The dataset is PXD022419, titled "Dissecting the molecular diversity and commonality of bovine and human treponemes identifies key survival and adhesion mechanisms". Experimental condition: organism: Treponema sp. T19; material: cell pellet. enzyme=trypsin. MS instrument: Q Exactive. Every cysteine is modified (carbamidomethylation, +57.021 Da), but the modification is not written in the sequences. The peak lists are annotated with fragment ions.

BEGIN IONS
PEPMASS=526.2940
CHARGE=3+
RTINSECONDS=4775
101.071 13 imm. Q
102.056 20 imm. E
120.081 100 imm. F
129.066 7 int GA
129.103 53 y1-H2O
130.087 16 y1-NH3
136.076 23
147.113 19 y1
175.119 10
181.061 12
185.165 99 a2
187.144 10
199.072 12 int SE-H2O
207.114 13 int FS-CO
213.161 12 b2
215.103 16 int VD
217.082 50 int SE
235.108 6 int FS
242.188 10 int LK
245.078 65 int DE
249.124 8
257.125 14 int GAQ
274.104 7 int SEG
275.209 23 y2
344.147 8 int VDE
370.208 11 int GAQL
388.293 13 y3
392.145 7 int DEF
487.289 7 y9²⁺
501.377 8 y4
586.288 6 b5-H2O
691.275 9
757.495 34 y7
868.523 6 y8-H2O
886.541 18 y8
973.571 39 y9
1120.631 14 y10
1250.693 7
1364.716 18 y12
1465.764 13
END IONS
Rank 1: LVDEFSEGAQLLKK
Confidence: 99%
Mass error: +5.9 ppm
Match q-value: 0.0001
Precursor neutral mass: 1575.860 Da
Order taken from the database: L1-V2, D3-E4, G8-Q10